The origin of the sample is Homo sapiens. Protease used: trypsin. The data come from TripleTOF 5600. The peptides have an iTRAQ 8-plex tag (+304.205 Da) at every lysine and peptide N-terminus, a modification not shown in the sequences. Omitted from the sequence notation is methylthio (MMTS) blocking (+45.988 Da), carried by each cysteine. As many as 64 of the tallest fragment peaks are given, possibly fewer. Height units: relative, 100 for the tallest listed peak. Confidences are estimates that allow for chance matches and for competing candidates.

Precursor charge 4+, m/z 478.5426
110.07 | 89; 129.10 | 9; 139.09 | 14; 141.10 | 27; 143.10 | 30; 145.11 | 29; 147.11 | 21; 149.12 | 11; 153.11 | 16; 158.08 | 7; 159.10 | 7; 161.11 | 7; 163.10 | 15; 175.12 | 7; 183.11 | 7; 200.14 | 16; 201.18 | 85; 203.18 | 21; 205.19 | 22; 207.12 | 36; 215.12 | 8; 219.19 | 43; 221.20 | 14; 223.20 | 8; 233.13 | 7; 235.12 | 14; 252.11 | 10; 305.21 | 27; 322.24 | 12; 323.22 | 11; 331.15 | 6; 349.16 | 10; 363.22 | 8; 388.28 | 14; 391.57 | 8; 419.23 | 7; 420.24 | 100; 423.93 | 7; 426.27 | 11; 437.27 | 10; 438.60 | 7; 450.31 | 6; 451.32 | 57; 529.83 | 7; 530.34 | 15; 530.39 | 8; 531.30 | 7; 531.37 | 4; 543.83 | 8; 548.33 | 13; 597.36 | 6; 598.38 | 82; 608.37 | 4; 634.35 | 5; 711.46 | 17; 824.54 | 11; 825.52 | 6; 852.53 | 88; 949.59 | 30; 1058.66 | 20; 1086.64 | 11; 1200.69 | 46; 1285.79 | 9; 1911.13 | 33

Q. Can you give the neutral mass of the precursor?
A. 1910.141 Da, obtained as 4 × (m/z − 1.00728).

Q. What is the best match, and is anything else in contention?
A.
* DKPHNIFK, probability 0.99

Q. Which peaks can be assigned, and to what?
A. 110.07 (Imm-H); 252.11 (int HN); 349.16 (int PHN); 420.24 (b1); 438.60 (b6^3); 451.32 (y1); 543.83 (b4^2); 598.38 (y2); 711.46 (y3); 824.54 (a2); 825.52 (y4); 852.53 (b2); 949.59 (b3); 1058.66 (a4); 1086.64 (b4); 1200.69 (b5)